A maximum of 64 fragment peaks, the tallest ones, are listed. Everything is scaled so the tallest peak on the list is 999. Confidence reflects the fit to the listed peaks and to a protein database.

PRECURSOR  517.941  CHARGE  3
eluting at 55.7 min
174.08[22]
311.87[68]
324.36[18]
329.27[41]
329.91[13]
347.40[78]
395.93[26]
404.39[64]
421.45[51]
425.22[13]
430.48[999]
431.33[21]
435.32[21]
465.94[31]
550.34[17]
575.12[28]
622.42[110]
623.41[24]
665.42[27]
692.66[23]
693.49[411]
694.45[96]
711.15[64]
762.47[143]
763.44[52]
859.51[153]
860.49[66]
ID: [+304.2054]-VW[+31.9898]APPDDFRI [fairly confident]
Molecular formula: C65[13C]7H106N17[15N]O20 | Bond coverage: 7 of 9 | Observed mass: 1550.801 Da | Order taken from the database: P5-D6, F8-R9
Fragment ions:
430.48,y7^2
693.49,b3
859.51,y7
762.47,y6
622.42,b2
694.45,b3 isotope
860.49,y7 isotope
711.15,b9^2
404.39,b1
763.44,y6 isotope
421.45,y7-H2O^2
465.94,y8^2
575.12,y9^2
623.41,b2 isotope
435.32,y3
550.34,y4

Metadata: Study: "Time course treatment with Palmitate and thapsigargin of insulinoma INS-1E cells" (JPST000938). Sampled organism(s): Rattus rattus. Conditions of this sample: material: INS-1E insulinoma cells; strain: INS-1E. Digest: trypsin. Measured on LTQ Orbitrap Velos (CID). Fragment tolerance: 0.5 m/z.